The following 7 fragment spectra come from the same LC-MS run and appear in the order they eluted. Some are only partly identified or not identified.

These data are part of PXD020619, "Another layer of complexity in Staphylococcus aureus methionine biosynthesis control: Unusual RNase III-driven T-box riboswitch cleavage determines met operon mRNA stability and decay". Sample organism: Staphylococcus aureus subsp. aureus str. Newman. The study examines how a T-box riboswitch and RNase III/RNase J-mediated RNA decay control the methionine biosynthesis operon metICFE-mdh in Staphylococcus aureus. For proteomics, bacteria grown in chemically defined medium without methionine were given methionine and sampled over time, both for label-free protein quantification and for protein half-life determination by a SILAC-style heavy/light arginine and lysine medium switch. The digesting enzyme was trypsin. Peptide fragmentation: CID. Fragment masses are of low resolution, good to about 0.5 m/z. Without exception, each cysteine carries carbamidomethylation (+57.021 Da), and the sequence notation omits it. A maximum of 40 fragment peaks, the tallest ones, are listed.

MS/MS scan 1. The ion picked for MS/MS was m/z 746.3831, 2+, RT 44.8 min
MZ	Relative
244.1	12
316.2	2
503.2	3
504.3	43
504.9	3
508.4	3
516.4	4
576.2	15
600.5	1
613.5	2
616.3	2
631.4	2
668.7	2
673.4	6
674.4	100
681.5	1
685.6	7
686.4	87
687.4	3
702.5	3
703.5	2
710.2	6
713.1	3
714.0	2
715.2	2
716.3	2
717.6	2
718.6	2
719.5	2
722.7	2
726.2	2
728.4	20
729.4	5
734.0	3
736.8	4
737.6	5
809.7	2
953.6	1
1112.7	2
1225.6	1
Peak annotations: none
Match: not identified

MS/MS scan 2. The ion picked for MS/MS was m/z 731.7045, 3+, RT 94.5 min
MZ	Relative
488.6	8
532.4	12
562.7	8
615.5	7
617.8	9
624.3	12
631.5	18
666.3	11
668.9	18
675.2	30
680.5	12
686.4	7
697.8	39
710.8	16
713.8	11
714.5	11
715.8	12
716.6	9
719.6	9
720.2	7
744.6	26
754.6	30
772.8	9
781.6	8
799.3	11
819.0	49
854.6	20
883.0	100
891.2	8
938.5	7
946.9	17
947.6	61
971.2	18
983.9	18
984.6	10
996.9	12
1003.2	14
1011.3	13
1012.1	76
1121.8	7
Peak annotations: none
Match: unknown

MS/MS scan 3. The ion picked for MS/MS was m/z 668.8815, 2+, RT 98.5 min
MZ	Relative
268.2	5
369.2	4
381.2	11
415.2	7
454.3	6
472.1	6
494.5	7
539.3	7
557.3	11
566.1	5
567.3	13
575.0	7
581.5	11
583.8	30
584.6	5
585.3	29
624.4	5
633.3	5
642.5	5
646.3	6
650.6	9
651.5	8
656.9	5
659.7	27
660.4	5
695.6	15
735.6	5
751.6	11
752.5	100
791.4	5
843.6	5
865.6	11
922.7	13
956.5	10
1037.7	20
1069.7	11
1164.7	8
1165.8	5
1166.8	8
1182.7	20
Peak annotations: none
Match: no peptide assigned

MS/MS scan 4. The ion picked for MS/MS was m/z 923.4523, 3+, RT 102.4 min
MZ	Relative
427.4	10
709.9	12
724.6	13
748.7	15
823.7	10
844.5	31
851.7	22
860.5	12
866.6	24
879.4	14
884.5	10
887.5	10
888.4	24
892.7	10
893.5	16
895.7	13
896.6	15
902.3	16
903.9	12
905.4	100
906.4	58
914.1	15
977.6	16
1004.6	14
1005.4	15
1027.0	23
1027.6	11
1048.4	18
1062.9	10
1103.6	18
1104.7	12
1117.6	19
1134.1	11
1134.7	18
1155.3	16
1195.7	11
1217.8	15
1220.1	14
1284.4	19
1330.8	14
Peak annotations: none
Match: no peptide assigned

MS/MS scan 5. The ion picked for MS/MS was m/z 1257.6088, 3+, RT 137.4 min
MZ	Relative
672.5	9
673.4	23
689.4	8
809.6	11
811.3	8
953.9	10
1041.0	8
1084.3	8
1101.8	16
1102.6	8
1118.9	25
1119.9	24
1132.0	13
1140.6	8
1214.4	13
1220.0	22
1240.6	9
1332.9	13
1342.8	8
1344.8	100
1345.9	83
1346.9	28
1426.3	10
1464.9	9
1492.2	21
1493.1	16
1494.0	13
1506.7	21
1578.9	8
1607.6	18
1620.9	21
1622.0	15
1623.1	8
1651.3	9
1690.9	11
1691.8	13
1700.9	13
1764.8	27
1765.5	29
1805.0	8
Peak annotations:
mz,ion
672.5,y6+
809.6,y7+
811.3,y14++
1041.0,y18++
1101.8,y10-NH3+
1102.6,y10-NH3+ isotope
1140.6,b21++
1214.4,b22++
1332.9,y23++
1344.8,y12+
1345.9,y12+ isotope
1620.9,y14+
1622.0,y14+ isotope
1690.9,b16+
1764.8,b32++
Match: DTGTGDTLCGEKNDIILESMEFPEPVIHLSVEPK
Posterior probability: 0.90
Also possible: nothing close

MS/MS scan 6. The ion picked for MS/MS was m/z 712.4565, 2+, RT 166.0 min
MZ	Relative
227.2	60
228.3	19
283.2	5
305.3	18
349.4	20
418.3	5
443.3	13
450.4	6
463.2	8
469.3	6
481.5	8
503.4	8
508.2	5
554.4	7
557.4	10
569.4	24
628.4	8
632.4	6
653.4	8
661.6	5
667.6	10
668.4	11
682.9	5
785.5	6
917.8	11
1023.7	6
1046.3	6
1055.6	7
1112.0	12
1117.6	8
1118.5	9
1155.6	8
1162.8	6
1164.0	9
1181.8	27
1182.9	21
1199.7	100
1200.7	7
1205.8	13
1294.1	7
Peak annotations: none
Match: unassigned

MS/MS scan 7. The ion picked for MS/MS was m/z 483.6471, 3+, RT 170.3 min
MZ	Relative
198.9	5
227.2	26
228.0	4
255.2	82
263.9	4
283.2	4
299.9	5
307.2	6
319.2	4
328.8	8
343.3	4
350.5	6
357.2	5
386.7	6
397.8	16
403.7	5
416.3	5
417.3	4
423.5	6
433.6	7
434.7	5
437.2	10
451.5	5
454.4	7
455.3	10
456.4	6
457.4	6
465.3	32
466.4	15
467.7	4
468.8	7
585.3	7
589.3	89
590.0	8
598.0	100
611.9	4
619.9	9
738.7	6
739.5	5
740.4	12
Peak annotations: none
Match: no confident match